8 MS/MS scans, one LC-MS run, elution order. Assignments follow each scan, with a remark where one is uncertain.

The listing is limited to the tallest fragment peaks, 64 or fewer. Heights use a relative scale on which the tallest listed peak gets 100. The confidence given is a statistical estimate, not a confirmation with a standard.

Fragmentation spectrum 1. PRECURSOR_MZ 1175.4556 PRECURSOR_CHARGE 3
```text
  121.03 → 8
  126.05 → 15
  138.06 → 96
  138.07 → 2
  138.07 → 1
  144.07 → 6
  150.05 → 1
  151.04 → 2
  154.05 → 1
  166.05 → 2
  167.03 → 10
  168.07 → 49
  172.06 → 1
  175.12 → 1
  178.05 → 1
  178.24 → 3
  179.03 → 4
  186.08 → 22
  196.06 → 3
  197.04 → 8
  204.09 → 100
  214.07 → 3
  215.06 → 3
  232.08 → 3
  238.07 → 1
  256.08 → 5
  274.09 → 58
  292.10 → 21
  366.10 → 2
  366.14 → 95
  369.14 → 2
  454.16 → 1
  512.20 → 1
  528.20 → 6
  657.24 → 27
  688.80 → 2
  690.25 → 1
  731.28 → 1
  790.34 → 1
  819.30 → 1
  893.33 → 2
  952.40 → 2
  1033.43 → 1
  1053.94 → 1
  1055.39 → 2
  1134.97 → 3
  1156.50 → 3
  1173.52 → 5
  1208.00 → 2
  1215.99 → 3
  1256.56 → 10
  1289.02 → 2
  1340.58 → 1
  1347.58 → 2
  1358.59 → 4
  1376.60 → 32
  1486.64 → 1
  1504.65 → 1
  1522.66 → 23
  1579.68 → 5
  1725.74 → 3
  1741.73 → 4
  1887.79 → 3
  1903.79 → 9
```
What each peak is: none made
Call: none found
Neutral mass: 3523.345 Da

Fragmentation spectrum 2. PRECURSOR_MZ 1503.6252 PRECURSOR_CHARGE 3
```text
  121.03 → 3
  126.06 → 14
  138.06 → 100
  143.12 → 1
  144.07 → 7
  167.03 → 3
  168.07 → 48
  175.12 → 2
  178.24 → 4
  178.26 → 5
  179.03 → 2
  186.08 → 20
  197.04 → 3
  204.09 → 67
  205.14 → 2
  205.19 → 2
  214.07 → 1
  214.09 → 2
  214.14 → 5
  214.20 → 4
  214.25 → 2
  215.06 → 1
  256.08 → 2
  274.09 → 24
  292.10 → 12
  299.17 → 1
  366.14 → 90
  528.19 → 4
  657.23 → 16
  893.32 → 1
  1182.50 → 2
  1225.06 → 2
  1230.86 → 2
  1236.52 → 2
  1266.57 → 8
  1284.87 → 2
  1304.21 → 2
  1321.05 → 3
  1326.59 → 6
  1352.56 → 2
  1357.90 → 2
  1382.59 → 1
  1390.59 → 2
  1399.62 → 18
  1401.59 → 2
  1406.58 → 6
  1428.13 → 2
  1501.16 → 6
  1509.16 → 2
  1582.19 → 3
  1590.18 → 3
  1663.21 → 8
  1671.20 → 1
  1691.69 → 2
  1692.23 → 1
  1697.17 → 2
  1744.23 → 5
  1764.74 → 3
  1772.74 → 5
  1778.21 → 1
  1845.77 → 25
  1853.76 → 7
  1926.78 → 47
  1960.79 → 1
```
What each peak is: none made
Call: not identified
Neutral mass: 4507.854 Da

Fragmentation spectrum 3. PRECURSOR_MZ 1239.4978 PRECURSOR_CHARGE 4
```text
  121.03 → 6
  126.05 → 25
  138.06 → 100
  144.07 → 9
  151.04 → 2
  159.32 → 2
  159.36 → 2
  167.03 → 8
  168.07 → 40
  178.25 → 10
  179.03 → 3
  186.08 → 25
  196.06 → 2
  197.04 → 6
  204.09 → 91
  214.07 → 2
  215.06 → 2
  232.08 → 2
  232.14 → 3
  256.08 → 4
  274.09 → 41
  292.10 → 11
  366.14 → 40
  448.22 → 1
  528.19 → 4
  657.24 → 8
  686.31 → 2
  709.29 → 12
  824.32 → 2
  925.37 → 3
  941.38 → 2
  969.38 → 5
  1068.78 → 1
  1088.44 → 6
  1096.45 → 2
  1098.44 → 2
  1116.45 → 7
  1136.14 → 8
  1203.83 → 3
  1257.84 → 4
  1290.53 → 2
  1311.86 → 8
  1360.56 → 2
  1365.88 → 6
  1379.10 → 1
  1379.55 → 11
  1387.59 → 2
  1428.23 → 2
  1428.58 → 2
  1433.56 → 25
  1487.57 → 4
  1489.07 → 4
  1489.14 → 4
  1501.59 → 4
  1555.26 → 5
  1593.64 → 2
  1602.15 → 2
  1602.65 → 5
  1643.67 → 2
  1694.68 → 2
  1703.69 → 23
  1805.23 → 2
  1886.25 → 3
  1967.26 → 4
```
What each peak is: none made
Call: none found
Neutral mass: 4953.962 Da

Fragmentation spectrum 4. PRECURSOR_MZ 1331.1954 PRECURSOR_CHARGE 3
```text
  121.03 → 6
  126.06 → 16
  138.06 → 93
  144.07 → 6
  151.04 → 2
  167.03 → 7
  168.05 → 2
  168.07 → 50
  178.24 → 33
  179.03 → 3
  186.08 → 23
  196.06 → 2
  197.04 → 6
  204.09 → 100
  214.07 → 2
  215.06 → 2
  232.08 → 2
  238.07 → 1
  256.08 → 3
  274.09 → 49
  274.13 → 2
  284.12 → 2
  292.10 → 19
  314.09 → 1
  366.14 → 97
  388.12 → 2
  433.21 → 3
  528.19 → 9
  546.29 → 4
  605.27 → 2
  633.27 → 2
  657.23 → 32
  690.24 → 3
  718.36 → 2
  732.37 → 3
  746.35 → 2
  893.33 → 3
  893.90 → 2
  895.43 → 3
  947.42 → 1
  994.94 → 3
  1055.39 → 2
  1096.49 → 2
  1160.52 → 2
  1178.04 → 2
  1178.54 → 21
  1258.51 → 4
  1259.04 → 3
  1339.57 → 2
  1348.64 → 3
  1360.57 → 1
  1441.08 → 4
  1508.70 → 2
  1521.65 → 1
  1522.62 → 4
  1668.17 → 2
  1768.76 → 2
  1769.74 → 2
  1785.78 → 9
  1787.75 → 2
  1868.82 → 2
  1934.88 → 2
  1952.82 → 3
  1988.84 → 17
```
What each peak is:
m/z 204.09: HexNAc
m/z 366.14: HexHexNAc
m/z 138.06: HexNAc fragment
m/z 168.07: HexNAc-2H2O
m/z 274.09: NeuAc-H2O
m/z 657.23: HexHexNAcNeuAc
m/z 186.08: HexNAc-H2O
m/z 1178.54: y10
m/z 292.10: NeuAc
m/z 1988.84: Y1
m/z 1785.78: Y0
m/z 528.19: Hex2HexNAc
m/z 144.07: HexNAc fragment
m/z 1258.51: Y4^2
m/z 546.29: y5
m/z 732.37: y6
m/z 433.21: y4
m/z 994.94: Y1^2
m/z 895.43: y7
m/z 1348.64: y12
m/z 284.12: internal PGE
m/z 1160.52: y10-H2O
m/z 746.35: internal PGEYWL
m/z 1096.49: Y2^2
m/z 1508.70: y13
m/z 1339.57: Y5^2
Call: N[Glycan:HexNAc4Hex5NeuAc2]YC[Carbamidomethyl]GLPGEYWLGNDK picked at isotope +1
Estimated confidence: fairly high
Alternatives: none found
Molecular formula: C164H248N26O86S | Calculated monoisotopic mass: 3989.5553 Da | Neutral mass: 3990.564 Da (M+1 peak)

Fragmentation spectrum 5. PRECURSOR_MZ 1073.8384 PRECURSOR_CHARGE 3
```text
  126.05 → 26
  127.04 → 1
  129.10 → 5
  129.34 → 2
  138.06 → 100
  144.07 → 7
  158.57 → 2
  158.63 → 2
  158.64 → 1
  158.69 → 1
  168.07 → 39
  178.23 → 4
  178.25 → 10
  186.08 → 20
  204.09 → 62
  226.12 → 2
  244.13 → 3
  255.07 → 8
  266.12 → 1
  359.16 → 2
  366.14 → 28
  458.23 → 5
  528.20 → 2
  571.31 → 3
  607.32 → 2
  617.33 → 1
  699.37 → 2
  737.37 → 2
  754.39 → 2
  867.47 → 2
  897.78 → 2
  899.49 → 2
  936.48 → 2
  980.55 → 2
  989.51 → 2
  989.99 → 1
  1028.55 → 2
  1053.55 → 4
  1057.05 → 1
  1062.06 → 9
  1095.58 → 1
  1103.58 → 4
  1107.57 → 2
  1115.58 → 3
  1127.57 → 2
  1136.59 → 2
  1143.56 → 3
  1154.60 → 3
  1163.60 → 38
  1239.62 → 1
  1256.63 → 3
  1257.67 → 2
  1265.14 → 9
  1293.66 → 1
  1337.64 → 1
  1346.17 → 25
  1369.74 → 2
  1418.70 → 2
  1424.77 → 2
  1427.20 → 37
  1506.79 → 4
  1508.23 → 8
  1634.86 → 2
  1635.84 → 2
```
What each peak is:
m/z 138.06: HexNAc fragment
m/z 204.09: HexNAc
m/z 168.07: HexNAc-2H2O
m/z 1163.60: Y1^2
m/z 1427.20: Y4^2
m/z 366.14: HexHexNAc
m/z 1346.17: Y3^2
m/z 186.08: HexNAc-H2O
m/z 1265.14: Y2^2
m/z 1062.06: Y0^2
m/z 1508.23: Y5^2
m/z 144.07: HexNAc fragment
m/z 129.10: y1-H2O
m/z 458.23: b4
m/z 1506.79: b13
m/z 1256.63: b11
m/z 1143.56: b10
m/z 571.31: b5
m/z 244.13: y2-NH3
m/z 1634.86: b14
m/z 1369.74: b12
m/z 528.20: Hex2HexNAc
m/z 897.78: Y3^3
m/z 867.47: y7
m/z 737.37: y6-NH3
m/z 754.39: y6
m/z 980.55: y8
m/z 699.37: b6
m/z 359.16: internal DKD
m/z 899.49: b8
m/z 1028.55: b9
m/z 617.33: y5
m/z 266.12: internal HQ
m/z 1095.58: y9
m/z 1239.62: b11-NH3
Call: VDKDLQSLEDILHQVEN[Glycan:HexNAc3Hex3]K picked at isotope +1
Estimated confidence: fairly high
Alternatives: none found
Molecular formula: C133H220N28O63 | Calculated monoisotopic mass: 3217.4872 Da | Neutral mass: 3218.493 Da (M+1 peak)

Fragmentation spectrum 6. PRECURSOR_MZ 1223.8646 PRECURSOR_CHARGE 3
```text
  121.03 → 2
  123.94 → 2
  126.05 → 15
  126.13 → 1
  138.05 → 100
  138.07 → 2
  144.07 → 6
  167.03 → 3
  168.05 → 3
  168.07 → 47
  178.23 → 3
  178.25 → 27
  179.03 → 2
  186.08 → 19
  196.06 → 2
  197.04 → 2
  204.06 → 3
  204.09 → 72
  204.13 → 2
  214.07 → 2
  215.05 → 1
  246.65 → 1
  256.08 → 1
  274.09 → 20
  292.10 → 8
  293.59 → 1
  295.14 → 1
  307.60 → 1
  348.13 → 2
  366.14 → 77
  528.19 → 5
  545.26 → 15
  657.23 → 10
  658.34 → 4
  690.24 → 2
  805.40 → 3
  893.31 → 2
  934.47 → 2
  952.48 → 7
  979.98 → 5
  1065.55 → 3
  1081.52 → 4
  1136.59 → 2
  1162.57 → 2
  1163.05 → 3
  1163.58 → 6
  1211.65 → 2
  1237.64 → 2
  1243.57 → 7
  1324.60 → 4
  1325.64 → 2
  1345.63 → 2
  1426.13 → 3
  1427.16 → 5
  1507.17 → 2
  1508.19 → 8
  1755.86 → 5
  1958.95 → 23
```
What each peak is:
m/z 138.05: HexNAc fragment
m/z 366.14: HexHexNAc
m/z 204.09: HexNAc
m/z 168.07: HexNAc-2H2O
m/z 1958.95: Y1
m/z 274.09: NeuAc-H2O
m/z 186.08: HexNAc-H2O
m/z 545.26: y5
m/z 657.23: HexHexNAcNeuAc
m/z 292.10: NeuAc
m/z 1243.57: Y4^2
m/z 952.48: y8
m/z 144.07: HexNAc fragment
m/z 979.98: Y1^2
m/z 528.19: Hex2HexNAc
m/z 658.34: y6
m/z 1081.52: b10-NH3
m/z 1324.60: Y5^2
m/z 805.40: y7
m/z 1065.55: y9
m/z 1211.65: b11
m/z 1136.59: y10
m/z 1162.57: Y3^2
m/z 934.47: b9-NH3
m/z 204.13: y2
m/z 1237.64: y11
m/z 295.14: internal FF
Call: YLGN[Glycan:HexNAc4Hex5NeuAc1]ATAIFFLPDEGK
Estimated confidence: fairly high
Alternatives: none found
Molecular formula: C156H241N23O77 | Calculated monoisotopic mass: 3668.5650 Da | Neutral mass: 3668.572 Da

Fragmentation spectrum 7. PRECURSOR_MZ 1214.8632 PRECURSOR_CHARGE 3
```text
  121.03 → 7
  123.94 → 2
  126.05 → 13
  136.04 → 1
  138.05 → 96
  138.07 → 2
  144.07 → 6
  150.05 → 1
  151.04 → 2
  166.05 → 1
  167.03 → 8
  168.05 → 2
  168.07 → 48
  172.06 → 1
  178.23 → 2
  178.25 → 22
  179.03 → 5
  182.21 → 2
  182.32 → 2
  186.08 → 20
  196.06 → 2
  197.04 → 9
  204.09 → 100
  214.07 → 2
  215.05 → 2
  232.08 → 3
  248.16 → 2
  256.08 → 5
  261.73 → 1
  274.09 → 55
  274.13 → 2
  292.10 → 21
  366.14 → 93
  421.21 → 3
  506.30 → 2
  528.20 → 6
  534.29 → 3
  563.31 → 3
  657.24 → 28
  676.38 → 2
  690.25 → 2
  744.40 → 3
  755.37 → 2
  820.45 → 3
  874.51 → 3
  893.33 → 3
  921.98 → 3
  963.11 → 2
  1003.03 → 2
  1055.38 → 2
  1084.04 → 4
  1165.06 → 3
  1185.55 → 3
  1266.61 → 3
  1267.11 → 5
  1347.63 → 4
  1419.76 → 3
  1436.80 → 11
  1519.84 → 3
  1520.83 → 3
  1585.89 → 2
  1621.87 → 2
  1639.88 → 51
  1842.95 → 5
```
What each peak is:
m/z 204.09: HexNAc
m/z 138.05: HexNAc fragment
m/z 366.14: HexHexNAc
m/z 274.09: NeuAc-H2O
m/z 1639.88: Y1
m/z 168.07: HexNAc-2H2O
m/z 657.24: HexHexNAcNeuAc
m/z 292.10: NeuAc
m/z 186.08: HexNAc-H2O
m/z 1436.80: Y0
m/z 144.07: HexNAc fragment
m/z 528.20: Hex2HexNAc
m/z 1842.95: Y2
m/z 1084.04: Y4^2
m/z 744.40: b7-NH3
m/z 820.45: Y1^2
m/z 1165.06: Y5^2
m/z 921.98: Y2^2
m/z 563.31: y5
m/z 874.51: b8
m/z 534.29: b5
m/z 421.21: b4
m/z 1003.03: Y3^2
m/z 676.38: y6
m/z 248.16: y2
m/z 506.30: a5
Call: IYSGILN[Glycan:HexNAc4Hex5NeuAc2]LSDITK picked at isotope +1
Estimated confidence: fairly high
Alternatives: none found
Molecular formula: C149H245N21O82 | Calculated monoisotopic mass: 3640.5647 Da | Neutral mass: 3641.568 Da (M+1 peak)

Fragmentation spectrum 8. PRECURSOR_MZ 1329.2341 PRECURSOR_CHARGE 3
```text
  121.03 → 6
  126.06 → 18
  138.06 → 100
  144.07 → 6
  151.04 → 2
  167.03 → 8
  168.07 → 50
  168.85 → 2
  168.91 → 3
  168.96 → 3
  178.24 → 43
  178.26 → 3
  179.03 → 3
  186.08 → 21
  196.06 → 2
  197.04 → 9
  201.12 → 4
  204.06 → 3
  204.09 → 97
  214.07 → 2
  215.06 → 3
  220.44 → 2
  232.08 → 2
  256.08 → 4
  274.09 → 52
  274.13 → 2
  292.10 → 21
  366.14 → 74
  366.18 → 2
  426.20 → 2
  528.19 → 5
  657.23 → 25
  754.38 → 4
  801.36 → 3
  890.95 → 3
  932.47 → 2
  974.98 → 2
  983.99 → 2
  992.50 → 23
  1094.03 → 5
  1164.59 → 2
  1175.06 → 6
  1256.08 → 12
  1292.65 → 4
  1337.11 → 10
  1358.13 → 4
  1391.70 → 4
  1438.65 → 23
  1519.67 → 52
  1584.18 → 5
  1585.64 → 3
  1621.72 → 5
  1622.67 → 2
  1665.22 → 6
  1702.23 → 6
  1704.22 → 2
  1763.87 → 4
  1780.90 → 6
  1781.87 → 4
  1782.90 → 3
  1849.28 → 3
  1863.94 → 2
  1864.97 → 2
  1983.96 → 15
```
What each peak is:
m/z 138.06: HexNAc fragment
m/z 204.09: HexNAc
m/z 366.14: HexHexNAc
m/z 274.09: NeuAc-H2O
m/z 168.07: HexNAc-2H2O
m/z 657.23: HexHexNAcNeuAc
m/z 992.50: Y1^2
m/z 186.08: HexNAc-H2O
m/z 292.10: NeuAc
m/z 1983.96: Y1
m/z 1256.08: Y4^2
m/z 1337.11: Y5^2
m/z 1175.06: Y3^2
m/z 144.07: HexNAc fragment
m/z 1780.90: Y0
m/z 1094.03: Y2^2
m/z 528.19: Hex2HexNAc
m/z 1292.65: b11
m/z 1391.70: b12
m/z 201.12: a2
m/z 754.38: y6
m/z 890.95: Y0^2
m/z 801.36: b7
m/z 1164.59: b10
m/z 426.20: b4-H2O
Call: DLQSLEDILHQVEN[Glycan:HexNAc4Hex5NeuAc2]K
Estimated confidence: fairly high
Alternatives: none found
Molecular formula: C160H261N27O89 | Calculated monoisotopic mass: 3984.6727 Da | Neutral mass: 3984.680 Da

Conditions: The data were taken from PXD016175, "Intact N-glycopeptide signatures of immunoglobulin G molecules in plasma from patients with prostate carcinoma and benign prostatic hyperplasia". Sample origin: Homo sapiens. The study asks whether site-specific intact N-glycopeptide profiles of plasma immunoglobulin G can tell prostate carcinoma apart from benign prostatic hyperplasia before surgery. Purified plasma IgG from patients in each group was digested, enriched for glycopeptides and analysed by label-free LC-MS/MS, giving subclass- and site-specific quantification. Sample conditions: material: blood plasma, purified IgG; clinical group: prostate carcinoma; extract: HILIC N-glycopeptide enrichment. Digestion: trypsin. Instrument: Orbitrap Fusion Lumos, HCD.